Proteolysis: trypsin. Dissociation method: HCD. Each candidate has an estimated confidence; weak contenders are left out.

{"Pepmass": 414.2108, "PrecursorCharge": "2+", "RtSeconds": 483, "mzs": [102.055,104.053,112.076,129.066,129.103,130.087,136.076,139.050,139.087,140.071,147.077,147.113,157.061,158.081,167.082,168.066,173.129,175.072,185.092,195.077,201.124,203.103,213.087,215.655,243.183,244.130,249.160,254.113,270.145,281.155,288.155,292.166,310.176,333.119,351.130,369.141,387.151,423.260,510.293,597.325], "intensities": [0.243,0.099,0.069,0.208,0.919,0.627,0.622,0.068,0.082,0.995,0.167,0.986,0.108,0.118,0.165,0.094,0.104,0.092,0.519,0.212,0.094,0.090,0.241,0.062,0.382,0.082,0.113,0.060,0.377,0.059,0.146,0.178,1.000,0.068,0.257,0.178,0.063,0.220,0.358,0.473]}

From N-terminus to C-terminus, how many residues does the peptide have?
Length: 7 residues.

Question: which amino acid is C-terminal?
K, lysine.

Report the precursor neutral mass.
In daltons, 826.407, from (m/z − 1.00728) × 2.

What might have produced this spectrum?
ETSSLYK 0.99

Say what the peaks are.
a1 102.055
y1-H2O 129.103
y1-NH3 130.087
imm(Y) 136.076
SS-CO internal 147.077
y1 147.113
SS-H2O internal 157.061
SL-CO internal 173.129
SS internal 175.072
SL internal 201.124
a2 203.103
b2-H2O 213.087
SSL-H2O internal 270.145
SSL internal 288.155
y2-H2O 292.166
y2 310.176
b4-H2O 387.151
y3 423.260
y4 510.293
y5 597.325

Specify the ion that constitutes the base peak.
The annotation at m/z 310.176 is y2, which stands for the last 2 residues (YK), charge 1+.

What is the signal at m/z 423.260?
You are looking at y3 at m/z 423.260, which corresponds to the last 3 residues (LYK), charge 1+.

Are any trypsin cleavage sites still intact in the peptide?
Missed cleavages: none.